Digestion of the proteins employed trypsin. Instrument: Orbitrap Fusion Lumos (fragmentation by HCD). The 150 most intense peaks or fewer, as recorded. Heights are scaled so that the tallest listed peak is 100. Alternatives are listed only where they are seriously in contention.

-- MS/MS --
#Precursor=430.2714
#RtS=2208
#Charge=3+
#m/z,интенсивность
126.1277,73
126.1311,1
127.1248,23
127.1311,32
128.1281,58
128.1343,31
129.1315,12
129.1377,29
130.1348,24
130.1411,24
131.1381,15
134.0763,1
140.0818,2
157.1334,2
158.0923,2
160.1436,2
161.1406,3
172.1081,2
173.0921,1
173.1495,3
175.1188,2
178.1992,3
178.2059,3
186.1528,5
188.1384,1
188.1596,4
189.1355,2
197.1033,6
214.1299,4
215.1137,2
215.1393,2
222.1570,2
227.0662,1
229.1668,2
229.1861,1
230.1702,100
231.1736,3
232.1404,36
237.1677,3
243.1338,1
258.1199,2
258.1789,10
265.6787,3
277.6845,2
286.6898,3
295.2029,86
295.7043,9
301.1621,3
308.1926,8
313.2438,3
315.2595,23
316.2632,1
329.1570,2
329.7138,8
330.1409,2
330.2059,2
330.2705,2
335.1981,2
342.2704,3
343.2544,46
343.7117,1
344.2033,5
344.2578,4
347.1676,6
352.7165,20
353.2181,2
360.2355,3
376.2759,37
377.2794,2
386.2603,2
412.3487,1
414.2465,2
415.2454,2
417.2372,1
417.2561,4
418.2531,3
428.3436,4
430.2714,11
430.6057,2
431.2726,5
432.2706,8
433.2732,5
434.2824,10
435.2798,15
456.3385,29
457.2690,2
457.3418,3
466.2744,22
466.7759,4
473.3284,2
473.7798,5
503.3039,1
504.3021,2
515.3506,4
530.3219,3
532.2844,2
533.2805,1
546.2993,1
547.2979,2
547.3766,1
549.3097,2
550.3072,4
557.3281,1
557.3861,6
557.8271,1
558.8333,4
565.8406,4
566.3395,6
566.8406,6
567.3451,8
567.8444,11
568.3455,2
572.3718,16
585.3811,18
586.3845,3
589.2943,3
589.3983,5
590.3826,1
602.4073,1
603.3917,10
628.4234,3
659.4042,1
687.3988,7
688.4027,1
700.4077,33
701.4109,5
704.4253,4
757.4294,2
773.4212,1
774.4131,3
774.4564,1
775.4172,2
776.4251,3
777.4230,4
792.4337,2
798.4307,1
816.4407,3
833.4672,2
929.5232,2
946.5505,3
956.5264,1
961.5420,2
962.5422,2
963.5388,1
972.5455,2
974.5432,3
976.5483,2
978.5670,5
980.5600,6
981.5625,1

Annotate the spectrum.
376.2759 → y1
589.3983 → y3
295.2029 → y3++
704.4253 → y4
352.7165 → y4++
833.4672 → y5
417.2372 → y5++
946.5505 → y6
473.7798 → y6++
343.2544 → b1
456.3385 → b2
585.3811 → b3
700.4077 → b4
757.4294 → b5
457.2690 → b6++
515.3506 → y2-NH3
258.1789 → y2-NH3++
572.3718 → y3-NH3
286.6898 → y3-NH3++
687.3988 → y4-NH3
344.2033 → y4-NH3++
816.4407 → y5-NH3
929.5232 → y6-NH3
315.2595 → a1
428.3436 → a2
557.3861 → a3
430.2714 → parent+++
214.1299 → int(GR)
215.1393 → int(LE-CO)
243.1338 → int(LE)
329.1570 → int(N[Deamidated]GR)
230.1702 → tag ion
126.1277 → reporter ion
126.1311 → reporter ion
127.1248 → reporter ion
127.1311 → reporter ion
128.1281 → reporter ion
128.1343 → reporter ion
129.1315 → reporter ion
129.1377 → reporter ion
130.1348 → reporter ion
130.1411 → reporter ion
131.1381 → reporter ion
231.1736 → tag ion M+1
295.7043 → y3++ M+1
316.2632 → a1 M+1
344.2578 → b1 M+1
353.2181 → y4++ M+1
377.2794 → y1 M+1
430.6057 → parent+++ M+1
457.3418 → b2 M+1
586.3845 → b3 M+1
688.4027 → y4-NH3 M+1
701.4109 → b4 M+1

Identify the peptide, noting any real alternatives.
* [TMT6plex]-ILEN[Deamidated]GRK[TMT6plex]: almost certain

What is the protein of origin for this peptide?
Solute carrier organic anion transporter family member 1B2 (Slco1b2, Q9JJL3), residues 654 to 660.